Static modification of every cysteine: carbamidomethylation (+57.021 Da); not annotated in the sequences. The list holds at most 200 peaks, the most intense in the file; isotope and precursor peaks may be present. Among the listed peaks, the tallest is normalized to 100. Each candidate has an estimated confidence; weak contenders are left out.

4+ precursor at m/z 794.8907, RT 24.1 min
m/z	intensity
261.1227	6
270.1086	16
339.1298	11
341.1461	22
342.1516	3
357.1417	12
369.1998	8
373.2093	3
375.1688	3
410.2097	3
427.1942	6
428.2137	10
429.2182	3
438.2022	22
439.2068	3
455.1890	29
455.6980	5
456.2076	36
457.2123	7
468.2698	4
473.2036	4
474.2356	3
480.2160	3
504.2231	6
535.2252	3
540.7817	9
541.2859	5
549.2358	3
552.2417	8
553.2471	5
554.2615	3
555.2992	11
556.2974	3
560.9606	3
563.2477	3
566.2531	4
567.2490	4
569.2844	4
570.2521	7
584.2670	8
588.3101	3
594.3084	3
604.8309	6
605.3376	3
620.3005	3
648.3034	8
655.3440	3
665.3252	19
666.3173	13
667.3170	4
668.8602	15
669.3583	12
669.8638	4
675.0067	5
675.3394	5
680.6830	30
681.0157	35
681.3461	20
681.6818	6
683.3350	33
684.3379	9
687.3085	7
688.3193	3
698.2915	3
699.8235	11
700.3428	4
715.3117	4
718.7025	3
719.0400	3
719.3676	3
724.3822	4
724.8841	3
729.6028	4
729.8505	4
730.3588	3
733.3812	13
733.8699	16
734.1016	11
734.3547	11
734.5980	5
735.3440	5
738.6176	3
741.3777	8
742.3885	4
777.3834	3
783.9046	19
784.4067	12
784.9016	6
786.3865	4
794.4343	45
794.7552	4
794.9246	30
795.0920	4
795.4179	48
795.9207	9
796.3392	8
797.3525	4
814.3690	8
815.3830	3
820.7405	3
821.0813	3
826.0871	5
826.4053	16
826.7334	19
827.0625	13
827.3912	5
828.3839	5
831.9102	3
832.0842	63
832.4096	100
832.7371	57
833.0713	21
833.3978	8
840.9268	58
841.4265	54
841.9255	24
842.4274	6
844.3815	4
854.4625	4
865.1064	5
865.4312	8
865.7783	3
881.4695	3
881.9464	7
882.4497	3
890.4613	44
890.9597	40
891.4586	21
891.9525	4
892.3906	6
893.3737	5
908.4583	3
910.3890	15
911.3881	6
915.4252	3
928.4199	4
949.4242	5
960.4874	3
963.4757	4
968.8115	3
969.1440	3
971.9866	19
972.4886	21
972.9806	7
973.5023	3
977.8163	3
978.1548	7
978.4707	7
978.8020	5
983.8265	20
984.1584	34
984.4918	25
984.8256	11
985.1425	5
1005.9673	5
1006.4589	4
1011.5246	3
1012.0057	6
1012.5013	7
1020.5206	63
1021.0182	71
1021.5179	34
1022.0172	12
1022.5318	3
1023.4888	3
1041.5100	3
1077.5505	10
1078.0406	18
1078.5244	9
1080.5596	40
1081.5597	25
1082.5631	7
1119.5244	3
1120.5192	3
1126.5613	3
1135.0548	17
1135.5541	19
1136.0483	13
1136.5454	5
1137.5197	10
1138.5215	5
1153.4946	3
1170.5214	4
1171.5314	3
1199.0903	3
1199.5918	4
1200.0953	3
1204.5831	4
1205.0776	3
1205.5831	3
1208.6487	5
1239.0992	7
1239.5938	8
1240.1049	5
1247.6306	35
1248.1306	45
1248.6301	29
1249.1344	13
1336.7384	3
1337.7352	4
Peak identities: y3 369.1998, y4 468.2698, y5 555.2992, y6 741.3777, y7 854.4625, y9 1080.5596, y9(2+) 540.7817, y10 1208.6487, y10(2+) 604.8309, y12(2+) 668.8602, y13(2+) 733.3812, y14(2+) 783.9046, y15(2+) 840.9268, y15(3+) 560.9606, y16(2+) 890.4613, y17(2+) 971.9866, y18(2+) 1020.5206, y18(3+) 680.6830, y19(2+) 1077.5505, y19(3+) 718.7025, y20(2+) 1135.0548, y21(2+) 1199.0903, y22(3+) 832.0842, y23(3+) 865.1064, b6 584.2670, b7 683.3350, b9 908.4583, b11 1137.5197, y13-18(2+) 724.3822, y16-17(2+) 881.9464, y17-17(2+) 963.4757, y18-18(2+) 1011.5246, y18-17(2+) 1012.0057, y22-17(2+) 1239.0992, b5-17 480.2160, b6-18 566.2531, b6-17 567.2490, b7-18 665.3252, b7-17 666.3173, a7 655.3440, internal-PY 261.1227, internal-PDG 270.1086, internal-PQD 341.1461, internal-PDGS 357.1417, internal-NPY 375.1688, internal-PQDN 455.1890, internal-PDGSV 456.2076, internal-NPYV 474.2356, internal-PQDNP 552.2417, internal-PQD+i 342.1516, internal-PDGSV+i 457.2123, y9(2+)+i 541.2859, internal-PQDNP+i 553.2471, y5+i 556.2974, y10(2+)+i 605.3376, b7-17+i 667.3170, y12(2+)+i 669.3583, y12(2+)+2i 669.8638, y18(3+)+i 681.0157, y18(3+)+2i 681.3461, y18(3+)+3i 681.6818, b7+i 684.3379, y19(3+)+i 719.0400, y13-18(2+)+i 724.8841, y14(2+)+i 784.4067, y14(2+)+2i 784.9016, y15(2+)+i 841.4265, y15(2+)+2i 841.9255, y15(2+)+3i 842.4274, y16-17(2+)+i 882.4497, y16(2+)+i 890.9597, y16(2+)+2i 891.4586, y16(2+)+3i 891.9525, y17(2+)+i 972.4886, y18-17(2+)+i 1012.5013, y18(2+)+i 1021.0182, y18(2+)+2i 1021.5179, y18(2+)+3i 1022.0172, y9+i 1081.5597, y9+2i 1082.5631, y20(2+)+i 1135.5541, y20(2+)+2i 1136.0483, y20(2+)+3i 1136.5454, b11+i 1138.5215, y21(2+)+i 1199.5918, y21(2+)+2i 1200.0953, y22-17(2+)+i 1239.5938, y22-17(2+)+2i 1240.1049
Top candidate: INPDGSVPQDNPYVNTEGAKPEIWSVGHR
How sure: high, 99%
Modifications: none
Molecular formula: C139H210N40O46
Monoisotopic mass: 3175.5323 Da
Error: +0.4 ppm
Matched intensity: 54%
Protein match: Lipoprotein (MXAN_2188, Q1DAB2)
Organism: Myxococcus xanthus
Neutral mass: 3175.534 Da
Order taken from the database: I1-S6, G18-A19, P21-E22, G27-R29

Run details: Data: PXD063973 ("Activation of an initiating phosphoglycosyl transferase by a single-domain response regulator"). Origin (species): Myxococcus xanthus DK 1622. Sample details: strain: DK1622 background; material: cells. Protein cleavage by trypsin. Data were collected with HCD fragmentation on Orbitrap Exploris 480.